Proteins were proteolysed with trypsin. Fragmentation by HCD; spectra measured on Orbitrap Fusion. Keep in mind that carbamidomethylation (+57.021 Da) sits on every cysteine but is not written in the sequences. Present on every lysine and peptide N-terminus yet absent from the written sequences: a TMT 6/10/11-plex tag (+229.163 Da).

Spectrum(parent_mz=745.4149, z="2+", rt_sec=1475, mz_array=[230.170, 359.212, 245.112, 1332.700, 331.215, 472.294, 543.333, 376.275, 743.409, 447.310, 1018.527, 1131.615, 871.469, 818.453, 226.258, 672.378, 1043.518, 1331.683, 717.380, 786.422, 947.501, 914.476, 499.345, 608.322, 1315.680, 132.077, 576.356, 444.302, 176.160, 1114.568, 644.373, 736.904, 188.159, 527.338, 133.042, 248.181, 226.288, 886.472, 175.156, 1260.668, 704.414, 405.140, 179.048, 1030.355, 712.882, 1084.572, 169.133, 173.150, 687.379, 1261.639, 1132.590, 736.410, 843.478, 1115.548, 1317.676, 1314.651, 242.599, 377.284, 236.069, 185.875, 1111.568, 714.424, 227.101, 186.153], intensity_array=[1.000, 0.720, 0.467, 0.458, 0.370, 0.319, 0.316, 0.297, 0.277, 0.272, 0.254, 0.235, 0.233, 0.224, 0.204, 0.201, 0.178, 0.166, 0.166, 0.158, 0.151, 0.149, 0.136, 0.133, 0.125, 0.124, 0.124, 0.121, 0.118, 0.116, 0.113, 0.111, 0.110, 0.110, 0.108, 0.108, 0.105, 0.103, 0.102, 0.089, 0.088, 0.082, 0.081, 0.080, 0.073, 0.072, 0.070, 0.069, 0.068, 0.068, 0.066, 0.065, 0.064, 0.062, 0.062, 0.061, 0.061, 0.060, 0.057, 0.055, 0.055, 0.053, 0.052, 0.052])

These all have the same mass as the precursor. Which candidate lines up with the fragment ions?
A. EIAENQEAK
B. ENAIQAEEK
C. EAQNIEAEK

EIAENQEAK, choice A. Looking at matched b and y ions, we get 16 for A, 4 for B and 6 for C.

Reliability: 99%
Peak assignments:
376.275 y1
447.310 y2
576.356 y3
704.414 y4
818.453 y5
947.501 y6
1018.527 y7
1131.615 y8
359.212 b1
472.294 b2
543.333 b3
672.378 b4
786.422 b5
914.476 b6
1043.518 b7
1114.568 b8
687.379 y4-NH3
331.215 a1
444.302 a2
736.410 precursor-H2O 2+
736.904 precursor-NH3 2+
230.170 intact tag